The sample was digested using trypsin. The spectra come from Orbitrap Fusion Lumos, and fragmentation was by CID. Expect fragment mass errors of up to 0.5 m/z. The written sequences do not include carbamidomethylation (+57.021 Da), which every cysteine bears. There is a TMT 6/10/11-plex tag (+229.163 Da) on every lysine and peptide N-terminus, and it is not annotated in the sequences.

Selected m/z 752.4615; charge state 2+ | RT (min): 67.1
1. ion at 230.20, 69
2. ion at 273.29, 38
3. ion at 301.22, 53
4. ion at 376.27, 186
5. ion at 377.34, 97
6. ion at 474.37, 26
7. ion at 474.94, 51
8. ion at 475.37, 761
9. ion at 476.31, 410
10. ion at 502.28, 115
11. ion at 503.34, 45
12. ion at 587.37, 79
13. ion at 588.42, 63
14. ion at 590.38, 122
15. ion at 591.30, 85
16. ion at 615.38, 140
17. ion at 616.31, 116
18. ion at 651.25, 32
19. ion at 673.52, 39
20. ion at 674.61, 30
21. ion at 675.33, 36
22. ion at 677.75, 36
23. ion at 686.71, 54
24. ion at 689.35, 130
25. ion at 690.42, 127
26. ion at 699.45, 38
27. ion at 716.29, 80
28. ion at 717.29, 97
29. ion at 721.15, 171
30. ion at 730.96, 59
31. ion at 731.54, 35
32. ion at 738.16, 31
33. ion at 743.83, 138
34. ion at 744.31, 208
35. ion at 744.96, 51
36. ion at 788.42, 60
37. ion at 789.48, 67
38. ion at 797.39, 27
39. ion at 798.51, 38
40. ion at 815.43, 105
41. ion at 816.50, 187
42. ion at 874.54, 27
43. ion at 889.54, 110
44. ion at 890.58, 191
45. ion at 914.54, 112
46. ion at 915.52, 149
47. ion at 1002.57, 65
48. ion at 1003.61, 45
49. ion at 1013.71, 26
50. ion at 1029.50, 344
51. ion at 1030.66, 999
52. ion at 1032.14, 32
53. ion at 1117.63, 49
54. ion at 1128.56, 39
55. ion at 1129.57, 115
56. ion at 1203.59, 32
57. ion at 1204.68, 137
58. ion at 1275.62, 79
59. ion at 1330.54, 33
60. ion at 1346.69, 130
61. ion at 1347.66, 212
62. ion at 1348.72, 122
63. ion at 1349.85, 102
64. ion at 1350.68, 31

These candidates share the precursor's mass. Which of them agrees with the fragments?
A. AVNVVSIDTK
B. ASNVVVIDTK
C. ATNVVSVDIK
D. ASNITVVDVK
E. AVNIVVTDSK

D fits best.

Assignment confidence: very strong, 99%
Fragment matches:
* 475.37 = y2
* 1029.50 = b8
* 376.27 = y1
* 615.38 = b4
* 689.35 = y4
* 590.38 = y3
* 502.28 = b3
* 914.54 = b7
* 889.54 = y6
* 815.43 = b6
* 716.29 = b5
* 587.37 = a4
* 1002.57 = y7
* 788.42 = y5
* 301.22 = b1
* 1003.61 = y7 M+1
* 503.34 = b3 M+1
* 1128.56 = b9
* 273.29 = a1
* 699.45 = b5-NH3
* 798.51 = b6-NH3
* 1203.59 = y9
* 797.39 = b6-H2O
* 474.37 = a3